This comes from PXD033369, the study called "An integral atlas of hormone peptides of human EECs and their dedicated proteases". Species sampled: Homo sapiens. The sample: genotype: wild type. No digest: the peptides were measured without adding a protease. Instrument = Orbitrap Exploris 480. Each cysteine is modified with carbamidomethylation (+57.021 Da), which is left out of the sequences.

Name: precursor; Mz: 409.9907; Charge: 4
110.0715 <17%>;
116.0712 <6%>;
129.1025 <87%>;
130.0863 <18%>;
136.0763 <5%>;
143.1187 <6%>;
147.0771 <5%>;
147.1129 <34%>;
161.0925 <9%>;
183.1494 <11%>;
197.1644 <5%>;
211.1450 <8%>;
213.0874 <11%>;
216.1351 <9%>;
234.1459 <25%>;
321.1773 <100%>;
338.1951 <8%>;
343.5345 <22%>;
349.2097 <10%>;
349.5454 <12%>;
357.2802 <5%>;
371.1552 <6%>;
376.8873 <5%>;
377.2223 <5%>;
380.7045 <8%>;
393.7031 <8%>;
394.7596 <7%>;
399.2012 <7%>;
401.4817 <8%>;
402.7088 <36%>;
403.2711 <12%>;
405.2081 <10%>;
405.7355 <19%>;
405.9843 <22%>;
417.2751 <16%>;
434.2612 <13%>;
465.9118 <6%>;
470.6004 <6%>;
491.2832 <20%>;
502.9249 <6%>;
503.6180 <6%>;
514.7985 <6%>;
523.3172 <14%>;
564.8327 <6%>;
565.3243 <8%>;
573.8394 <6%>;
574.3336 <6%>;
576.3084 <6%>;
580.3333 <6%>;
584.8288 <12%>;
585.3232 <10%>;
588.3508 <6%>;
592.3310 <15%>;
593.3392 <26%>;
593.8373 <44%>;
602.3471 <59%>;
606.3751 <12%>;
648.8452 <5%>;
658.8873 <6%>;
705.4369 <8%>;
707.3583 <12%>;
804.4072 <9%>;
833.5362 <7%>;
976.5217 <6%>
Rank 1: KVLKQVHPDTGISSK 99%
Elemental formula: C72H125N21O22
Theoretical neutral mass: 1635.9308 Da
Matched intensity: 77%
Bond coverage: 11 of 14
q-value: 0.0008
Observed mass: 1635.934 Da
Stretches of unproven order: K4-H7
Explained peaks:
110.0715: immonium H
129.1025: y1-H2O
130.0863: y1-NH3
147.1129: y1
161.0925: y3++
211.1450: b2-NH3
213.0874: int. PD
216.1351: y2-H2O
234.1459: y2
321.1773: y3
349.2097: b9+++
349.5454: b9+++ iso1
371.1552: int. PDTG
393.7031: y8-H2O++
402.7088: y8++
405.7355: precursor-NH3++++
405.9843: precursor-NH3++++ iso1
417.2751: b7++
434.2612: y4
470.6004: y13+++
491.2832: y5
503.6180: y14+++
514.7985: b9-NH3++
523.3172: b9++
564.8327: b10-H2O++
565.3243: b10-NH3++
573.8394: b10++
592.3310: y6
593.3392: b11-H2O++
593.8373: b11-NH3++
602.3471: b11++
648.8452: y12++
658.8873: b12++
707.3583: y7
804.4072: y8
833.5362: b7